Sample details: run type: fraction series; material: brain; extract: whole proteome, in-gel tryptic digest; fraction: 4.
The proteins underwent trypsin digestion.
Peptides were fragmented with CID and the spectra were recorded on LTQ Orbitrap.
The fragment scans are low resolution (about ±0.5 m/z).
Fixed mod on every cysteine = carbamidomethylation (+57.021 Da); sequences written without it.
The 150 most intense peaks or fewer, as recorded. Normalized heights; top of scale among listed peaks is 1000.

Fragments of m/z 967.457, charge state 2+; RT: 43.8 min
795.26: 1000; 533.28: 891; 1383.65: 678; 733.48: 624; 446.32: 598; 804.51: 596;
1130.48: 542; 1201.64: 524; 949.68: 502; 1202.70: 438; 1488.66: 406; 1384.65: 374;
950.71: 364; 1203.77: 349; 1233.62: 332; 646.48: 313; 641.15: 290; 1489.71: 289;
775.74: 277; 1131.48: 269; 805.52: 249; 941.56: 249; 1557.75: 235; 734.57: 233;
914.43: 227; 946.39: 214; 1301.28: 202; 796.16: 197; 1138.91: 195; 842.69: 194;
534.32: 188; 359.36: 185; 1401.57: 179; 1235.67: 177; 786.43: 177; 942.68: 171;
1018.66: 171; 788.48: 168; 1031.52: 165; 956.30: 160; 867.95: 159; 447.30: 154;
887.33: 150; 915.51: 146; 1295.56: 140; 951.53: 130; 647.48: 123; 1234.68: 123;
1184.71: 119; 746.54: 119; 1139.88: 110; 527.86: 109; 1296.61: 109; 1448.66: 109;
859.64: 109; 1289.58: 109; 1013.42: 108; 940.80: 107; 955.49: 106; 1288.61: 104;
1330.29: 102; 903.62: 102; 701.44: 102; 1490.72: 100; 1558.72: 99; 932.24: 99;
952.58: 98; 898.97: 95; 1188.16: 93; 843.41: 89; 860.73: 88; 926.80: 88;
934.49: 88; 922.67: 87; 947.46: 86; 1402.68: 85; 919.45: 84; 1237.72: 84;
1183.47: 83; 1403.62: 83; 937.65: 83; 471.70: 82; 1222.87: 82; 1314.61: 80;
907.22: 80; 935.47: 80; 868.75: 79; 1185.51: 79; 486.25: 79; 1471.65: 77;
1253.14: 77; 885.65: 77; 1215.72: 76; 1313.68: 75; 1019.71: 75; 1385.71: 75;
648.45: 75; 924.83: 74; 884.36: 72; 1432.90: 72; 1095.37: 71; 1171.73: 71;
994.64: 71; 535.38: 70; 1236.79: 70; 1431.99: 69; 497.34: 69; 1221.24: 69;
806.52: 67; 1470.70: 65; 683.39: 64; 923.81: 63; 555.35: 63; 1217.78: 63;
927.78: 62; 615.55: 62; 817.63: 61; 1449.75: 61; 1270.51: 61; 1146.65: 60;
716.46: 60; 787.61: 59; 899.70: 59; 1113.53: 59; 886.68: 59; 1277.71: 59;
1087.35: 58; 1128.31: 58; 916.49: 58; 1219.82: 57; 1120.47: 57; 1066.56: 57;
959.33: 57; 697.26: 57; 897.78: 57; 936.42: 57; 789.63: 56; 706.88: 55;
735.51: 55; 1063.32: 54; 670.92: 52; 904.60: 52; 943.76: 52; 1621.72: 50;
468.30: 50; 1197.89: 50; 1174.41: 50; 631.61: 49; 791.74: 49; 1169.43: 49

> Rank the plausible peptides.
#1 [-17.0265]-QSSVTSQSQDVASLSSPSR - almost certain

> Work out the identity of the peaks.
- 359.36: y3
- 446.32: y4
- 447.30: y4 13C
- 468.30: b5-H2O
- 486.25: b5
- 533.28: y5
- 534.32: y5 13C
- 555.35: b6-H2O
- 646.48: y6
- 647.48: y6 13C
- 683.39: b7-H2O
- 701.44: b7
- 733.48: y7
- 734.57: y7 13C
- 775.74: y15++
- 786.43: y8-H2O
- 788.48: b8
- 789.63: b8 13C
- 804.51: y8
- 805.52: y8 13C
- 885.65: y9-H2O
- 903.62: y9
- 904.60: y9 13C
- 1013.42: b10-H2O
- 1018.66: y10
- 1019.71: y10 13C
- 1031.52: b10
- 1113.53: b11-NH3
- 1130.48: b11
- 1131.48: b11 13C
- 1146.65: y11
- 1201.64: b12
- 1202.70: b12 13C
- 1215.72: y12-H2O
- 1233.62: y12
- 1234.68: y12 13C
- 1288.61: b13
- 1383.65: b14-H2O
- 1384.65: b14-H2O 13C
- 1401.57: b14
- 1402.68: b14 13C
- 1448.66: y14
- 1449.75: y14 13C
- 1470.70: b15-H2O
- 1471.65: b15-NH3
- 1488.66: b15
- 1489.71: b15 13C
- 1557.75: b16-H2O

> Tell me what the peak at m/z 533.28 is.
It is y5 at m/z 533.28: the last 5 residues (SSPSR), charge 1+.